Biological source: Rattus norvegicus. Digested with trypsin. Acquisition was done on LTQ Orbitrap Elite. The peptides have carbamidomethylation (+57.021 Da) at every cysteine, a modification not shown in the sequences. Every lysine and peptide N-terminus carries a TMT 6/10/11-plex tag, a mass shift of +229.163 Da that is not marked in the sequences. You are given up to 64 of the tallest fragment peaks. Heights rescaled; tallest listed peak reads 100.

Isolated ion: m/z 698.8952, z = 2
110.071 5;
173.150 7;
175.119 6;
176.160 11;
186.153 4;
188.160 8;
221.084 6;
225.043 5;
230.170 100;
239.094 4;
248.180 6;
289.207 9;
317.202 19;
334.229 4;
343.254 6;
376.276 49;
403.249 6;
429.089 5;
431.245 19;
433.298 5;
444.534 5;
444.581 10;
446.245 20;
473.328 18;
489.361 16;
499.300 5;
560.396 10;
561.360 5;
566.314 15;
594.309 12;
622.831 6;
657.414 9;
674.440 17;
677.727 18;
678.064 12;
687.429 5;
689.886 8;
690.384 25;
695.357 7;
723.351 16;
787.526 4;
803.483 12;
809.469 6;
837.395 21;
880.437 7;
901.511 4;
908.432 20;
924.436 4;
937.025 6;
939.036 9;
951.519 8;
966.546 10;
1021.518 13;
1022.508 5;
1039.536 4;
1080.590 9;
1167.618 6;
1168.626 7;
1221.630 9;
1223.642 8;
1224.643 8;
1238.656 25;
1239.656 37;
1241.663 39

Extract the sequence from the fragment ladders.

The neutral mass calculated from the precursor m/z 698.8952 and charge 2+ is 1395.776 Da.

y ladder from the C-terminus, baseline water + proton = 19.018:
y1 376.276: +357.258 = K(+229.16)
y2 489.361: +113.085 = L/I
y3 560.396: +71.035 = A
y4 674.440: +114.044 = N
y5 803.483: +129.043 = E
y6 966.546: +163.063 = Y
y7 1080.590: +114.044 = N
What is left from the last y ion to MH+: 316.19 = S with the terminal +229.16

Start at 1.007 (a proton) and follow the b series from the N-terminus:
b1 317.202: +316.195 = S with the terminal +229.16
b2 431.245: +114.043 = N
b3 594.309: +163.064 = Y
b4 723.351: +129.042 = E
b5 837.395: +114.044 = N
b6 908.432: +71.037 = A
b7 1021.518: +113.086 = L/I
Spacing between the final b ion and MH+ minus water: 357.25 = K(+229.16)

Peptide matched to the spectrum: SNYENALK, computed mass 1395.776 Da. Note that the steps do not separate L from I.

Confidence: 0.99
Interpreted peaks: 376.276 [y1+]; 489.361 [y2+]; 560.396 [y3+]; 674.440 [y4+]; 803.483 [y5+]; 966.546 [y6+]; 1080.590 [y7+]; 317.202 [b1+]; 431.245 [b2+]; 594.309 [b3+]; 723.351 [b4+]; 837.395 [b5+]; 908.432 [b6+]; 1021.518 [b7+]; 657.414 [y4-NH3+]; 289.207 [a1+]; 403.249 [a2+]; 566.314 [a3+]; 695.357 [a4+]; 880.437 [a6+]; 689.886 [prec-H2O++]; 690.384 [prec-NH3++]; 230.170 [cleaved tag]